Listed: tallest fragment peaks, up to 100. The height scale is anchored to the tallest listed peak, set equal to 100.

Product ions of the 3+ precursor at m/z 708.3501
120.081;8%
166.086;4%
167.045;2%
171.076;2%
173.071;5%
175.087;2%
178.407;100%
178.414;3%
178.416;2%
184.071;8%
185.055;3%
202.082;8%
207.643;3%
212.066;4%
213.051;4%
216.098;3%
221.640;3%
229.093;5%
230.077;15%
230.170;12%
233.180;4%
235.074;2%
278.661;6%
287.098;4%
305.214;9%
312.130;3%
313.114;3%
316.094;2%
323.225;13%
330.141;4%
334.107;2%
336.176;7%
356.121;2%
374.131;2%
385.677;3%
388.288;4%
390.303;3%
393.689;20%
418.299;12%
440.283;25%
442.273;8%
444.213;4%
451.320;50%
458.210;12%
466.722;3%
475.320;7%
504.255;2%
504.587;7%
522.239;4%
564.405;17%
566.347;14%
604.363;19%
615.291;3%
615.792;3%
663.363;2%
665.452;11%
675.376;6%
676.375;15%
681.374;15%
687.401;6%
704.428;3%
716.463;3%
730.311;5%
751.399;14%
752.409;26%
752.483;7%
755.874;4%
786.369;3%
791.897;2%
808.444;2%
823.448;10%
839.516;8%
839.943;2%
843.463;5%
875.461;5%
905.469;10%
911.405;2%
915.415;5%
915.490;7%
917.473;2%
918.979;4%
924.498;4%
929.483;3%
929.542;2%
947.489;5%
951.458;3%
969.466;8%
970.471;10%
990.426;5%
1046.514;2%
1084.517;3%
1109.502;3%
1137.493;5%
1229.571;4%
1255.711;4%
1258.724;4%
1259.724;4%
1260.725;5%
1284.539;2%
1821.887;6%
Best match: NDGSAERPYFM(ox)SSTLK(tmtpro)
Estimated confidence: near certain
Not ruled out: none found
Molecular formula: C85[13C]7H144N22[15N]2O31S
Error: -1.9 ppm
Intensity explained: 27%
Protein: Choline transporter-like protein 2 (SLC44A2, Q8IWA5)
Residues: 678-693
Organism: Homo sapiens
Residues whose order the peaks leave open: N1-D2, E6-R7, P8-Y9
Assignments: imm(F) = 120.081, a2 = 202.082, b2-H2O = 212.066, b2-NH3 = 213.051, internal GSA = 216.098, b2 = 230.077, b3 = 287.098, whole tag = 305.214, b4-H2O = 356.121, b4 = 374.131, y1 = 451.320, y2 = 564.405, y3 = 665.452, b7 = 730.311, y4 = 752.483, y5 = 839.516, y11++ = 839.943, y12-CH4SO++ = 843.463, y12++ = 875.461, y14-CH4SO++ = 915.490, y13++ = 918.979, y14++ = 947.489, b9 = 990.426, a10 = 1109.502, b10 = 1137.493, b11 = 1284.539

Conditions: The analysed material came from Homo sapiens. Conditions of this sample: strain: HCT116; material: cell lysate; extract: soluble fraction after 48-58 °C heat gradient; multiplexed treatments: water control, O-acetyl-ADP-ribose, ADP-ribose, nicotinamide, NAD, AMP (1 mM each). enzyme=trypsin. Mass spectrometer: Orbitrap Fusion Lumos. Fragmentation method: HCD.